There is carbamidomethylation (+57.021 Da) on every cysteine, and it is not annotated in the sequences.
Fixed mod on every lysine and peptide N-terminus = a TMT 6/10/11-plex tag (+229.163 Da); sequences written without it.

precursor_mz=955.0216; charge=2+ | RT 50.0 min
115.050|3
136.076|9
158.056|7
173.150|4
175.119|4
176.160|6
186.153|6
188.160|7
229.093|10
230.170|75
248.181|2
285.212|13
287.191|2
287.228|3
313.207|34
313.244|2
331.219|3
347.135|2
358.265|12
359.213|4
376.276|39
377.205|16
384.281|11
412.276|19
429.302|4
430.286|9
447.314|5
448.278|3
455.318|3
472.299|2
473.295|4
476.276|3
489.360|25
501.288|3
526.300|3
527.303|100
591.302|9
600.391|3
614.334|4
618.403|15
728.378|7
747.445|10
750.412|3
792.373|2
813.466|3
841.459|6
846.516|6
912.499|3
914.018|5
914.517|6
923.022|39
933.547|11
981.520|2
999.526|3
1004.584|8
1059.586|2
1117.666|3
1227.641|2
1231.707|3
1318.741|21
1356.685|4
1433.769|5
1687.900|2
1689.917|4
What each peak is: 376.276 = y_1; 489.360 = y_2; 618.403 = y_3; 747.445 = y_4; 846.516 = y_5; 933.547 = y_6; 1004.584 = y_7; 1117.666 = y_8; 1231.707 = y_9; 1318.741 = y_10; 1433.769 = y_11; 377.205 = b_1; 476.276 = b_2; 591.302 = b_3; 792.373 = b_5; 358.265 = y_1-18; 600.391 = y_3-18; 412.276 = b_2-64; 527.303 = b_3-64; 614.334 = b_4-64; 728.378 = b_5-64; 841.459 = b_6-64; 912.499 = b_7-64; 999.526 = b_8-64; 1227.641 = b_10-64; 1356.685 = b_11-64; 448.278 = a_2; 923.022 = precursor-64^2; 230.170 = intact tag
Top candidate: M[Oxidation]VN[Deamidated]SNLASVEELK, probability 0.99
PTMs: oxidation on M1 and deamidation on N3 | Elemental formula: C76[13C]8H143N17[15N]2O28S | Calculated mass: 1908.0280 Da | Precursor mass error: +0.4 ppm | Matched intensity: 70% | Species: Mus musculus

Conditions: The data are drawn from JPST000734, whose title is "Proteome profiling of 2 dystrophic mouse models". The sample is from Mus musculus. Recorded for this sample: strain: C57BL/6 background; material: tibialis anterior muscle; health: mixed: healthy and Duchenne muscular dystrophy models; time: 80 weeks of age; multiplexed genotypes: wild type, mdx, mdx52 (3 mice each); fraction: IEF fraction 16. Proteins were subjected to digestion with trypsin. Fragmentation by HCD; spectra measured on Q Exactive.